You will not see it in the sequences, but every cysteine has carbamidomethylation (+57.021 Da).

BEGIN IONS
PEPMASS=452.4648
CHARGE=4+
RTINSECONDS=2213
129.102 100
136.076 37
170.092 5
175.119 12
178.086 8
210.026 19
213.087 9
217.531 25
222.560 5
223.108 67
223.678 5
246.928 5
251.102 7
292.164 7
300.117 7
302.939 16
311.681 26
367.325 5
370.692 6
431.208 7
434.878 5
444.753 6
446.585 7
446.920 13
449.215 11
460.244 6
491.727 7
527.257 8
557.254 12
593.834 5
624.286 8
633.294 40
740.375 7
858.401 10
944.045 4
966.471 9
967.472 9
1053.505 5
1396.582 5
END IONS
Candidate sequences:
1. SYYKPDSPEYKAACK	0.90
Formula: C81H119N19O26S
Monoisotopic mass: 1805.8294 Da
Source protein: Protein polybromo-1 (PBRM1, Q86U86)
Residues: 125-139
Organism: Homo sapiens
Residues the ladder does not order: S1-Y2, Y3-K4, P5-D6, P8-E9, Y10-K11, A12-K15
Assignments: y1-H2O 129.102, immonium Y 136.076, a2 223.108, b2 251.102, int. PDS 300.117, y6²⁺ 370.692, y4-H2O 431.208, y4 449.215, y9²⁺ 527.257, y11-H2O²⁺ 624.286, y11²⁺ 633.294, y6 740.375, y8 966.471, y8 iso1 967.472, y9 1053.505

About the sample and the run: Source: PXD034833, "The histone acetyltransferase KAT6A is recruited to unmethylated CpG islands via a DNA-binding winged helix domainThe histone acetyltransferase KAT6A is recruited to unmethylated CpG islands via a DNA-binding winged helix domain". Species sampled: Homo sapiens. Experimental condition: strain: HEK293; material: cells; extract: FLAG immunoprecipitation. The proteins were cleaved with trypsin. Fragment spectra were generated by HCD and measured on Q Exactive HF.